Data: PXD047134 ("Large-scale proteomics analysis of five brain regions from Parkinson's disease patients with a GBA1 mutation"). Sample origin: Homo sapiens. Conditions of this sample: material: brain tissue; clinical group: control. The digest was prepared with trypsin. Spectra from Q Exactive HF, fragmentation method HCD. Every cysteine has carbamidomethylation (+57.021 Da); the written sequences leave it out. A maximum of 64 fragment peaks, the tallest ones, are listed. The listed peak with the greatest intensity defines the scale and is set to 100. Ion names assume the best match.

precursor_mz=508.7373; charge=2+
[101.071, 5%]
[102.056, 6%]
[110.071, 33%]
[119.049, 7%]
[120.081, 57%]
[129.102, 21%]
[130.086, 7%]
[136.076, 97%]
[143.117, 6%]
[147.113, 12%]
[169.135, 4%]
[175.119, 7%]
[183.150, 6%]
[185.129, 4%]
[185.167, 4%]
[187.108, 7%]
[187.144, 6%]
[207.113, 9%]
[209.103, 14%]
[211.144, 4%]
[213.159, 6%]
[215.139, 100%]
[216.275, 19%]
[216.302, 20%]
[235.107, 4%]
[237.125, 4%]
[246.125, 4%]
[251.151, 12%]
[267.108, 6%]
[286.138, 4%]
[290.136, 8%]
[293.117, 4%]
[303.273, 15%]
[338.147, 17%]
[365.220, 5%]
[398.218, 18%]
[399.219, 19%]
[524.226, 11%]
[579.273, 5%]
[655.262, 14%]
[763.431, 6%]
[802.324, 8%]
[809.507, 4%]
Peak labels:
m/z 215.139: y2
m/z 209.103: b2
m/z 338.147: b3
m/z 524.226: b4
m/z 655.262: b5
m/z 802.324: b6
m/z 267.108: HE internal
m/z 102.056: immonium E
m/z 110.071: immonium H
m/z 120.081: immonium F
Plausible peptides:
  AHEWMFPV: secure
Theoretical neutral mass: 1015.4586 Da
Precursor mass error: +1.4 ppm
Share of listed intensity explained: 42%
Cleavages seen: 5 of 7